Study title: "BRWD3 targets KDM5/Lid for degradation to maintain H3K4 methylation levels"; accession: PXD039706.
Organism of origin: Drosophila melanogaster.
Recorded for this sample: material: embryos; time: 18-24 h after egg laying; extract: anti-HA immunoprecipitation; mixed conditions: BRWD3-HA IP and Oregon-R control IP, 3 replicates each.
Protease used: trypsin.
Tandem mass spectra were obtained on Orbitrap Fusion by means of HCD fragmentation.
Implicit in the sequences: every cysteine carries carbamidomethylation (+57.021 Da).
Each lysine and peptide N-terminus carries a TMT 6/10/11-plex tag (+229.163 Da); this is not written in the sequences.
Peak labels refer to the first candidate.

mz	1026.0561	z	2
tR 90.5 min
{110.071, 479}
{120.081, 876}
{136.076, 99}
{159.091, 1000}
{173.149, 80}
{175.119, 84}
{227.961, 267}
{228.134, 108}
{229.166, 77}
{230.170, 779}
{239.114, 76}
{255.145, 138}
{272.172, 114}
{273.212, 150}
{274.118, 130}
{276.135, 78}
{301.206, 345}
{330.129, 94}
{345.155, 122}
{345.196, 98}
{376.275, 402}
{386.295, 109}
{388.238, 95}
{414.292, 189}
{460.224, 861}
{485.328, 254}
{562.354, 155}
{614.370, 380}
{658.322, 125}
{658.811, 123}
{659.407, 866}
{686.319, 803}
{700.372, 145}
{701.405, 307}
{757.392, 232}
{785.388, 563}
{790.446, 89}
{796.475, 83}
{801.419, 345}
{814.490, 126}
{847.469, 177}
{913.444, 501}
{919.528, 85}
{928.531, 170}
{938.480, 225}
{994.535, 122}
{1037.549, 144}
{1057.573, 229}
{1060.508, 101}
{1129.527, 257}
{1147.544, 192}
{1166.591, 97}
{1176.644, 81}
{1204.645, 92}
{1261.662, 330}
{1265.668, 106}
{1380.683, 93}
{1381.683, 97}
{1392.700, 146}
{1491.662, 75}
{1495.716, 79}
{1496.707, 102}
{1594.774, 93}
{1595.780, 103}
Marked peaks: y1 +K at 376.275, y2 +W at 562.354, y3 +P at 659.407, y4 +M at 790.446, y5 +G at 847.469, y6 +F at 994.535, b1 +A at 301.206, b2 +L at 414.292, b3 +A at 485.328, b4 +E at 614.370, b5 +S at 701.405, b6 +L at 814.490, b7 +N at 928.531, b8 +E at 1057.573, b9 +F at 1204.645, b10 +G at 1261.662, b11 +M at 1392.700, b6-H2O at 796.475, a1 at 273.212, a2 at 386.295, a9 at 1176.644, internal LN at 228.134, imm F at 120.081, imm W at 159.091, intact tag at 230.170
Possible sequences:
* ALAESLNEFGMPWK (0.99)
Formula: C89[13C]8H149N19[15N]2O25S
Theoretical neutral mass: 2050.0963 Da
Precursor mass error: +0.6 ppm
Matched intensity: 50%
Bond coverage: 13 of 13
Taxon: Drosophila melanogaster